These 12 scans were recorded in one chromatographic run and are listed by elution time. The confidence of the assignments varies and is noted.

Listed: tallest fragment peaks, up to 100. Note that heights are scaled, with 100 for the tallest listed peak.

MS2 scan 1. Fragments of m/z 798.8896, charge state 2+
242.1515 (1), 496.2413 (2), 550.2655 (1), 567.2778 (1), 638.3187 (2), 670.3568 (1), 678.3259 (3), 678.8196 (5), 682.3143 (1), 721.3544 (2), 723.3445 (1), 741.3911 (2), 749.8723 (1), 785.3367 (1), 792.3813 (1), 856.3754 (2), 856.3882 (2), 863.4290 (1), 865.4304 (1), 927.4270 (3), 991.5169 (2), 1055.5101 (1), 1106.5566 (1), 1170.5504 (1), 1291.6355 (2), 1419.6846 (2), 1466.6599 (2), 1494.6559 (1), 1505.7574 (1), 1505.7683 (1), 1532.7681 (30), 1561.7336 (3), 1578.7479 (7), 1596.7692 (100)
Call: LQNAN(+0.98)KAAM(+15.99)AAYDAK (prob. 85%); else another sequence or form (prob. 15%)
Peak identities: b2 = 242.1515, y4 = 496.2413, y5 = 567.2778, y6 = 638.3187, b6 = 670.3568, y13++ = 678.3259, y7-CH4SO = 721.3544, b7 = 741.3911, y8 = 856.3882, y9-CH4SO = 863.4290, y9 = 927.4270, y10-CH4SO = 991.5169, y10 = 1055.5101, y11-CH4SO = 1106.5566, y11 = 1170.5504, y13-CH4SO = 1291.6355, y14-CH4SO = 1419.6846, y14-NH3 = 1466.6599, parent = 1596.7692

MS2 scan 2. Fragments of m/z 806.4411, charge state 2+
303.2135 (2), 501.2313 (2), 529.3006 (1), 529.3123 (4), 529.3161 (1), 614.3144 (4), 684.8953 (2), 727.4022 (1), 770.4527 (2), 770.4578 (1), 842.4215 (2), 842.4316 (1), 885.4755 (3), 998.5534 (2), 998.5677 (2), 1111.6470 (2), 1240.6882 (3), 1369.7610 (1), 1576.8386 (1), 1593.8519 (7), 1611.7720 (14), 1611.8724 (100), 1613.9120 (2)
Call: NQ(+0.98)KEIIDQIPEKR (prob. 60%); else N(+0.98)QKEIIDQIPEKR (prob. 35%)
The site of the modification is ambiguous.
Peak identities for the leading candidate: y2 = 303.2135, b4 = 501.2313, y4 = 529.3123, b5 = 614.3144, y11++ = 684.8953, b6 = 727.4022, y6 = 770.4527, b7 = 842.4215, y7 = 885.4755, y8 = 998.5677, y9 = 1111.6470, y10 = 1240.6882, parent = 1611.8724

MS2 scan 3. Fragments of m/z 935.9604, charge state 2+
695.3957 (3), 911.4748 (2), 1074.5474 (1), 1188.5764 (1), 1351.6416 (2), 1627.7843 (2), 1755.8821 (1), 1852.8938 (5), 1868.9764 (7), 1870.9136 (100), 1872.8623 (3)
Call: N(+0.98)KYIYNYTDHLGNVR (prob. 70%); else NKYIYNYTDHLGNVR picked at isotope +1 (prob. 20%)
The extra dalton could be deamidation or an isotope peak.
Peak identities for the leading candidate: y6 = 695.3957, y8 = 911.4748, y10 = 1188.5764, y11 = 1351.6416, y13 = 1627.7843, y14 = 1755.8821, parent = 1870.9136

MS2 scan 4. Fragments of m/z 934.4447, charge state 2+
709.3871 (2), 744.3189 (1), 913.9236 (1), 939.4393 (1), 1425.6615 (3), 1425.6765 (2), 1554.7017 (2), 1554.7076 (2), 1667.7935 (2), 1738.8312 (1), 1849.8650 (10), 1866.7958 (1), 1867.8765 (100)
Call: Q(+0.98)AIEWDGKDDFGSTVAK (prob. 70%); else QAIEWDGKDDFGSTVAK picked at isotope +1 (prob. 20%)
The extra dalton could be deamidation or an isotope peak.
Peak identities for the leading candidate: y7 = 709.3871, b6 = 744.3189, y9 = 939.4393, y13 = 1425.6615, y14 = 1554.7076, y15 = 1667.7935, y16 = 1738.8312, parent = 1867.8765

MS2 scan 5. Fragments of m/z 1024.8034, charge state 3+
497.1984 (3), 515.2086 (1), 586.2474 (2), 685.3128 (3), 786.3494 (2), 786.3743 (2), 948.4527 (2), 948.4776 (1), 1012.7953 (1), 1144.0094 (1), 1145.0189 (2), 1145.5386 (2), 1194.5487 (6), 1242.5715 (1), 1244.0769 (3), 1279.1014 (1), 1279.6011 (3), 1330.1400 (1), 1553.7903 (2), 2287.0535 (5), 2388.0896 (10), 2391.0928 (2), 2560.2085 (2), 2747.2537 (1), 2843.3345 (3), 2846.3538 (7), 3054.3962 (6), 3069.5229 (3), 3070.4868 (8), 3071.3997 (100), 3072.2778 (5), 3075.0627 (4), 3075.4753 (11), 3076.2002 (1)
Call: NDPSTAVTPDGSFDN(+0.98)GIITHEYGHGISNR (prob. 75%); else another sequence or form (prob. 25%)
Peak identities: b5-H2O = 497.1984, b5 = 515.2086, b6 = 586.2474, b7 = 685.3128, b8 = 786.3743, y27+++ = 948.4527, y21++ = 1144.0094, y22++ = 1194.5487, y23++ = 1244.0769, y24++ = 1279.6011, y25++ = 1330.1400, y14 = 1553.7903, y21 = 2287.0535, y22 = 2388.0896, y27 = 2843.3345

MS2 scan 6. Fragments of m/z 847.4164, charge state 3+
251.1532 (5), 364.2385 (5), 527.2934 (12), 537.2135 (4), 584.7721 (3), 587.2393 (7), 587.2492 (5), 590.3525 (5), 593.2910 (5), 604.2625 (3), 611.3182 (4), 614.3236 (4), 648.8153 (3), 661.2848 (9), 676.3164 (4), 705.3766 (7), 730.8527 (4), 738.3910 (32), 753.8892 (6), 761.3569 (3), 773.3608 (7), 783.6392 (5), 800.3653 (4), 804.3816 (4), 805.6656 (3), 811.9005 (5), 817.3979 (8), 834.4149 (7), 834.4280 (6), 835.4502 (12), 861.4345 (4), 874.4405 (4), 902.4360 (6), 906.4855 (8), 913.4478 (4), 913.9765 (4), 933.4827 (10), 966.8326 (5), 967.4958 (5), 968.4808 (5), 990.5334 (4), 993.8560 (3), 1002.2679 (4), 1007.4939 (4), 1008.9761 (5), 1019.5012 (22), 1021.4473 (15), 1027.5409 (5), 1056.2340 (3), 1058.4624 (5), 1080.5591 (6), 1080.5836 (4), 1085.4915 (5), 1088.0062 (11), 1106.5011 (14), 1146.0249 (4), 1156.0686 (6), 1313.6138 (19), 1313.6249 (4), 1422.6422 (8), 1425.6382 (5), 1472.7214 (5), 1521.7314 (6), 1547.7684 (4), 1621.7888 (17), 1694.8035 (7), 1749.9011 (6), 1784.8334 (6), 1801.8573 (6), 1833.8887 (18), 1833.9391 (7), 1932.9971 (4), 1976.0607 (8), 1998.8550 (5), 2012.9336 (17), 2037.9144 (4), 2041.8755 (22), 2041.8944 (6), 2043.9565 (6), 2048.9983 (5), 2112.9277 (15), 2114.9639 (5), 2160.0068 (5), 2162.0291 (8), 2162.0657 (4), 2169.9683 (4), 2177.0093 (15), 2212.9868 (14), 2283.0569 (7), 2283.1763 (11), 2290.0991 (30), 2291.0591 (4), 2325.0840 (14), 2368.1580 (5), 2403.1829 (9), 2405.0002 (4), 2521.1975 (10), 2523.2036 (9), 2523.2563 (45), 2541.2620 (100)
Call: HIIYPNPAYDEFFVEN(+0.98)IDKSK (prob. 98%)
Peak identities: b2 = 251.1532, b3 = 364.2385, b4 = 527.2934, y5 = 590.3525, y10++ = 614.3236, y6 = 705.3766, b12++ = 730.8527, b6 = 738.3910, b13++ = 804.3816, y7-NH3 = 817.3979, y7 = 834.4149, b7 = 835.4502, b8 = 906.4855, y8 = 933.4827, y17++ = 1007.4939, y9 = 1080.5591, b11 = 1313.6138, y15-H2O = 1784.8334, y18-NH3 = 2160.0068, y18 = 2177.0093, y19 = 2290.0991, y20 = 2403.1829

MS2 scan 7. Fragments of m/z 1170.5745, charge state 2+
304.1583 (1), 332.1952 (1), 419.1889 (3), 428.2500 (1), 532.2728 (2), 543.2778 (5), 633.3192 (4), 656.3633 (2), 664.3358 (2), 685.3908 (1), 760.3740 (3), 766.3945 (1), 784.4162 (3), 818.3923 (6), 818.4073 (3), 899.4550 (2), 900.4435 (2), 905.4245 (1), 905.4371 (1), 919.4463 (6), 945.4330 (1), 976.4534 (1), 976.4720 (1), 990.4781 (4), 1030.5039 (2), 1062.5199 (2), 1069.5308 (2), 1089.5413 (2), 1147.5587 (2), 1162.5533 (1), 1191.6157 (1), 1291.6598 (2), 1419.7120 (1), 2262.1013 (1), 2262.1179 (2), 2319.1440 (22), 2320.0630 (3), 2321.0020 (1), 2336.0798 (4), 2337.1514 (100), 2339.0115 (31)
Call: LSDRSLNDFTTVATGGATLDER picked at isotope +1 (prob. 75%); else LSDRSLN(+0.98)DFTTVATGGATLDER (prob. 15%)
The extra dalton could be deamidation or an isotope peak.
Peak identities for the leading candidate: y2 = 304.1583, y3 = 419.1889, y4 = 532.2728, y5 = 633.3192, y8 = 818.4073, y9 = 919.4463, y10 = 990.4781, b9-H2O = 1030.5039, y11 = 1089.5413, y13 = 1291.6598

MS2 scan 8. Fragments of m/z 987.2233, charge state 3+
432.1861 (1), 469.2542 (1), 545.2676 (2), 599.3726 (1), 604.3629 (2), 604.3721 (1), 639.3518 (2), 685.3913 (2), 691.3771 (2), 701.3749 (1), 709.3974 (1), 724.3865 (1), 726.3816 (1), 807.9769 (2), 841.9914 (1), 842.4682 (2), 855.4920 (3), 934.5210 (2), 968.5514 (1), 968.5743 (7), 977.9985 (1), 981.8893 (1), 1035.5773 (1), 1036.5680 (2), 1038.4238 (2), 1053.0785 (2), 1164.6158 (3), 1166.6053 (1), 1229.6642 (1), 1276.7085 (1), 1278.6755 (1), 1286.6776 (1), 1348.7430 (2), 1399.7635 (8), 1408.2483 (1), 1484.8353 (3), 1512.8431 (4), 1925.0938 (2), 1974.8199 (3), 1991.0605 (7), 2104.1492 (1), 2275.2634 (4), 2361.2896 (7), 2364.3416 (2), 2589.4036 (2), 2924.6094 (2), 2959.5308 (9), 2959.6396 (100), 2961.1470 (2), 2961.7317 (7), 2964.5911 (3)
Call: KEINLSGIIPGNYIVAIETTTQTIN(+0.98)KK (prob. 65%); else KEINLSGIIPGNYIVAIETTTQ(+0.98)TINKK (prob. 20%); else another sequence or form (prob. 15%)
The site of the modification is ambiguous.
Peak identities for the leading candidate: internal-PGNY = 432.1861, y5 = 604.3629, y11++ = 639.3518, b6 = 685.3913, b13-H2O++ = 691.3771, b7-H2O = 724.3865, b16++ = 841.9914, b8 = 855.4920, y8 = 934.5210, b9 = 968.5743, y9 = 1035.5773, y19++ = 1053.0785, y10 = 1164.6158, y23-NH3++ = 1229.6642, b24-H2O++ = 1276.7085, y24-NH3++ = 1286.6776, y12 = 1348.7430, b13 = 1399.7635, b14 = 1512.8431, b18 = 1925.0938, y21 = 2275.2634, y24 = 2589.4036, parent = 2959.6396

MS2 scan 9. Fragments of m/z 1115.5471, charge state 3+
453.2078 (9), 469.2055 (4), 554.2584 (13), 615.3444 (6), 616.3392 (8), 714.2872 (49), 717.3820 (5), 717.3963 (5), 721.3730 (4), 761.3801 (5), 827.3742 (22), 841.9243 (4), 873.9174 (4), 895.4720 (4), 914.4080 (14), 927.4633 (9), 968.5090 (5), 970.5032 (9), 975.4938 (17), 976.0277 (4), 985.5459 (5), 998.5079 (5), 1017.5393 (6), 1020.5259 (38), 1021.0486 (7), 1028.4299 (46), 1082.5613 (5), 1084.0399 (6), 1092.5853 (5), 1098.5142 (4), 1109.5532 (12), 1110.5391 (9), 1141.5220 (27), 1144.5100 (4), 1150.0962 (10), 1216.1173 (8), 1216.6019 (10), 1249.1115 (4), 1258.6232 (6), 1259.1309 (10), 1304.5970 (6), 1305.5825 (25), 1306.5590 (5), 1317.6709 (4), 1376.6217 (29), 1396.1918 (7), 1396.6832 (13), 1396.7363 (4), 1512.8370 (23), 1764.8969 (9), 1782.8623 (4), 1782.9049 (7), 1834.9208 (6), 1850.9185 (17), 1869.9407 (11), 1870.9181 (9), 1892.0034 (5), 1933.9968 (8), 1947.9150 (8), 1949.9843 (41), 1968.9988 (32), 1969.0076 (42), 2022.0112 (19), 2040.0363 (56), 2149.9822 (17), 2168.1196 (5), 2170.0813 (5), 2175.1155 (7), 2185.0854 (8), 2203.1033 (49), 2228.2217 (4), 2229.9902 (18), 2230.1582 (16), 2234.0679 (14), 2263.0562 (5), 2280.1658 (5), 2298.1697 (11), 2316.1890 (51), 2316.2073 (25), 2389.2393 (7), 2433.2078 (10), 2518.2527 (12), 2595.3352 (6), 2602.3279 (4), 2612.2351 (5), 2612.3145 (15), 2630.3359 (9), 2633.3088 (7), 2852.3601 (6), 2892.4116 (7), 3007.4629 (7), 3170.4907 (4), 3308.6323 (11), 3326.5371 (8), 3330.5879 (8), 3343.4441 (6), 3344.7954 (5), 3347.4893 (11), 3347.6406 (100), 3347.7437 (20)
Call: LTFNGDLAHLINSPSTTSVAYLN(+0.98)SLC(+57.02)TDYR (prob. 60%); else another sequence or form (prob. 40%)
Peak identities: y3 = 453.2078, y4 = 554.2584, y5 = 714.2872, b7 = 761.3801, y6 = 827.3742, y15-H2O++ = 873.9174, y7 = 914.4080, b20++ = 1020.5259, b10 = 1082.5613, parent-H2O+++ = 1109.5532, b22-NH3++ = 1150.0962, b23++ = 1216.1173, y10 = 1305.5825, y11 = 1376.6217, b26++ = 1396.1918, b26++ isotope = 1396.6832, b13 = 1396.7363, b17-H2O = 1764.8969, b17 = 1782.9049, b18 = 1869.9407, b19 = 1968.9988, b20-H2O = 2022.0112, b20 = 2040.0363, y19 = 2149.9822, a21 = 2175.1155, b21-H2O = 2185.0854, b21 = 2203.1033, y20 = 2263.0562, b22-H2O = 2298.1697, b22 = 2316.1890, b24 = 2518.2527, y26-NH3 = 2852.3601, b27 = 2892.4116, b28 = 3007.4629, b29 = 3170.4907

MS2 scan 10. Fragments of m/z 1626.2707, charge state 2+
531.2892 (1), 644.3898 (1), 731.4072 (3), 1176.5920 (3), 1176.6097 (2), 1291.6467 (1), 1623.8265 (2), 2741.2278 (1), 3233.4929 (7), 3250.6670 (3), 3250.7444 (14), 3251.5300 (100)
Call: VQTALQSMLN(+0.98)GFYDSGTNFPANYSIDIQR (prob. 35%); else VQ(+0.98)TALQSMLNGFYDSGTNFPANYSIDIQR (prob. 10%); else VQTALQ(+0.98)SMLNGFYDSGTNFPANYSIDIQR (prob. 10%); else another sequence or form (prob. 45%)
The site of the modification is ambiguous.
Peak identities for the leading candidate: y4 = 531.2892, y6 = 731.4072, y10 = 1176.5920, b12 = 1291.6467, parent = 3251.5300

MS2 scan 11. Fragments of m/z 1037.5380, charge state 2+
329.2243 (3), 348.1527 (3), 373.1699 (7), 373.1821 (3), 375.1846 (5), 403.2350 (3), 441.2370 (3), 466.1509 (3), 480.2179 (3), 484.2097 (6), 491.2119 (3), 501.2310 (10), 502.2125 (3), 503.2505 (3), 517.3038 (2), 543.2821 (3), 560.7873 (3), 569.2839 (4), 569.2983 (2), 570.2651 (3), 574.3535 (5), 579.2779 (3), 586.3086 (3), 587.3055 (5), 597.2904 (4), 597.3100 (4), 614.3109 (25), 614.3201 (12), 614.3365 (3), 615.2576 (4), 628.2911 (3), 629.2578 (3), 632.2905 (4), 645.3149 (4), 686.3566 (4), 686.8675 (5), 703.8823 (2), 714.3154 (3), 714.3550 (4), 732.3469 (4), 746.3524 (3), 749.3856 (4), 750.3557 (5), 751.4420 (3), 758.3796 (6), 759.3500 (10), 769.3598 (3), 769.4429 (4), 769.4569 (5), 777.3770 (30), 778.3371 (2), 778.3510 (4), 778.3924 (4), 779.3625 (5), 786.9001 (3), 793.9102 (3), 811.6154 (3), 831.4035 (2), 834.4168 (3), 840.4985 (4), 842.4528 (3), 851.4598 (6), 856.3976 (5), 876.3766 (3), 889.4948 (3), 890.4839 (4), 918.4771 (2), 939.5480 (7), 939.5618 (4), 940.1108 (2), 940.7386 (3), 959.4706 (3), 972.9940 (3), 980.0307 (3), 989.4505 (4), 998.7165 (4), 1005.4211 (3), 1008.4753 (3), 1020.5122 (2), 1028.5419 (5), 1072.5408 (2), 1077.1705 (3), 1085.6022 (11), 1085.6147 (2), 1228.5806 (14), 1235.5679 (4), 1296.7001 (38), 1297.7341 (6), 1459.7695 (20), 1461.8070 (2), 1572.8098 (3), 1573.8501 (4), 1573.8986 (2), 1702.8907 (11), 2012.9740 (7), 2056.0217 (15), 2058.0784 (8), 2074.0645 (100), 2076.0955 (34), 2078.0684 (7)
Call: N(+0.98)SGIQ(+0.98)IYPNPVSDILNVTK (prob. 60%); else NSGIQ(+0.98)IYPNPVSDILNVTK picked at isotope +1 (prob. 15%); else another sequence or form (prob. 25%)
Peak identities for the leading candidate: b4 = 373.1699, b5 = 502.2125, y5 = 574.3535, b6-H2O = 597.2904, b7 = 778.3510, y15-H2O++ = 842.4528, y15++ = 851.4598, y8 = 889.4948, y18++ = 980.0307, b9 = 989.4505, y10 = 1085.6147, y12 = 1296.7001, y13 = 1459.7695, parent = 2074.0645

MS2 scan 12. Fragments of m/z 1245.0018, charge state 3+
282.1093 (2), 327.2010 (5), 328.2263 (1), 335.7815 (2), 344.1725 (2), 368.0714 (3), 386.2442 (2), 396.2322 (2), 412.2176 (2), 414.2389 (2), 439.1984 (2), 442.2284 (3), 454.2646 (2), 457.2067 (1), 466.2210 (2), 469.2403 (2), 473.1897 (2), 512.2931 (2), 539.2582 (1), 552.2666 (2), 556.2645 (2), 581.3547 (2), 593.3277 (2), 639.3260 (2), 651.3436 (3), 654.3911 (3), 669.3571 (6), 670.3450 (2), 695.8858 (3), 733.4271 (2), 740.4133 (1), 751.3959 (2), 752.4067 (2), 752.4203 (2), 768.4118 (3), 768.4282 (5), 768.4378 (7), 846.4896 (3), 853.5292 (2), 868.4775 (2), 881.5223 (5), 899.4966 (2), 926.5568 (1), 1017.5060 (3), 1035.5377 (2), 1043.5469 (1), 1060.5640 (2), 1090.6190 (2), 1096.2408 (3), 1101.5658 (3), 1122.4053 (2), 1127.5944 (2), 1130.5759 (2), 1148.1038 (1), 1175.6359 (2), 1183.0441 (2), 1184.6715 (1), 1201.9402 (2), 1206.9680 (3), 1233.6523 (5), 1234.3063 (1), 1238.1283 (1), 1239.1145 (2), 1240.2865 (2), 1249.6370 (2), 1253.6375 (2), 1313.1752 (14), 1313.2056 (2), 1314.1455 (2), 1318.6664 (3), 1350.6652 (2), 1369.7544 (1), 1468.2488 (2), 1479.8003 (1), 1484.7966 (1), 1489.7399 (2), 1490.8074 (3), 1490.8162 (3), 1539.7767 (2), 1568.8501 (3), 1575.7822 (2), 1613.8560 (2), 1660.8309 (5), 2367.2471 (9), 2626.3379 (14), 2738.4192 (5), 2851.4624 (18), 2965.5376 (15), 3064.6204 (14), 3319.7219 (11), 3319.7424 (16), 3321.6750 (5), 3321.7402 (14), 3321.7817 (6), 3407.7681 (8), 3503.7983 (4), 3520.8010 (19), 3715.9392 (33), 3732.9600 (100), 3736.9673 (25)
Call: VINSPSAVLNLEELNSGMYLVVLELNDKTTQ(+0.98)TVK (prob. 45%); else VINSPSAVLNLEELNSGMYLVVLELN(+0.98)DKTTQTVK (prob. 35%); else another sequence or form (prob. 20%)
The site of the modification is ambiguous.
Peak identities for the leading candidate: b3 = 327.2010, internal-INSP = 412.2176, b4 = 414.2389, y11++ = 639.3260, b7-H2O = 651.3436, b7 = 669.3571, y12++ = 695.8858, b8-NH3 = 751.3959, b8 = 768.4282, b9 = 881.5223, y9-H2O = 1017.5060, y9 = 1035.5377, b11-H2O = 1090.6190, y20++ = 1127.5944, y21-NH3++ = 1175.6359, y23++ = 1313.1752, b14 = 1479.8003, y21 = 2367.2471, y24 = 2738.4192, y26 = 2965.5376, y27 = 3064.6204, y30 = 3319.7424, y32-NH3 = 3503.7983, y32 = 3520.8010, parent = 3732.9600

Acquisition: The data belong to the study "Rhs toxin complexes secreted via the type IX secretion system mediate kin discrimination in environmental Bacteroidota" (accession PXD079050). This one is from Chryseobacterium nematophagum. Experimental condition: material: culture supernatant (secreted proteins); genotype: wild type; time: overnight culture; extract: TCA precipitation. The sample was digested using trypsin. Source instrument: timsTOF HT.